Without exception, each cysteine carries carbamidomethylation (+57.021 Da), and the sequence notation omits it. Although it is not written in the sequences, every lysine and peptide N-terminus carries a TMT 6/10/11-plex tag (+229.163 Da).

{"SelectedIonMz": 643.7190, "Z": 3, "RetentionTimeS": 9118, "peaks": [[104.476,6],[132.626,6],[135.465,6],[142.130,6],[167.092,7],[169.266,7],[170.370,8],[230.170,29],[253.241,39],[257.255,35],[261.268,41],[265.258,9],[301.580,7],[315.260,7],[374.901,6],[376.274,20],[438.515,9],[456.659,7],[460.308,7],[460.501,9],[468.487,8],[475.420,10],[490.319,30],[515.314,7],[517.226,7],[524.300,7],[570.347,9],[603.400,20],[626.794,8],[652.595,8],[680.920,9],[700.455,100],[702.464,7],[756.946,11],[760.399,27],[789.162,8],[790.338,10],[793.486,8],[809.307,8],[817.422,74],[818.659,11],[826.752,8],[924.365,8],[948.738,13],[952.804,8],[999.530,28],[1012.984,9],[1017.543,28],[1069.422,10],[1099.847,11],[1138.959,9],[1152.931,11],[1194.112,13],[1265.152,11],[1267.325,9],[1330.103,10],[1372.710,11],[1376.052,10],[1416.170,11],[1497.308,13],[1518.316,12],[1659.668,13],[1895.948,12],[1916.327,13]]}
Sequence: ATVSGDGLSLVPLNK - 99%
Modified residues: only the fixed ones; Chemical formula: C80[13C]8H151N19[15N]2O26; Error: +0.2 ppm; Intensity explained: 39%; Bonds covered: 7 of 14; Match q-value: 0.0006; Source protein: Filamin (MGAL_10B000650, A0A8B6DL76); Observed mass: 1928.135 Da
Marked peaks: 230.170 (tag ion), 376.274 (y1), 490.319 (y2), 570.347 (b4-H2O), 603.400 (y3), 700.455 (y4), 760.399 (b6), 817.422 (b7), 999.530 (b9-H2O), 1017.543 (b9)

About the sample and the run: The specimen is from Mytilus galloprovincialis. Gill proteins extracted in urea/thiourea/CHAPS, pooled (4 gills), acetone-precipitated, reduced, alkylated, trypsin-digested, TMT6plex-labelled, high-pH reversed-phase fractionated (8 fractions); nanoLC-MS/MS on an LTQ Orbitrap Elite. Recorded for this sample: run type: fraction series; material: gills; mixed conditions: control, solvent control (acetone) and TDCPP 10 µg/L at 7 and 28 days; extract: high pH reversed-phase peptide fraction; fraction: fraction 6. Cleaved with trypsin. Note that the instrument was LTQ Orbitrap Elite.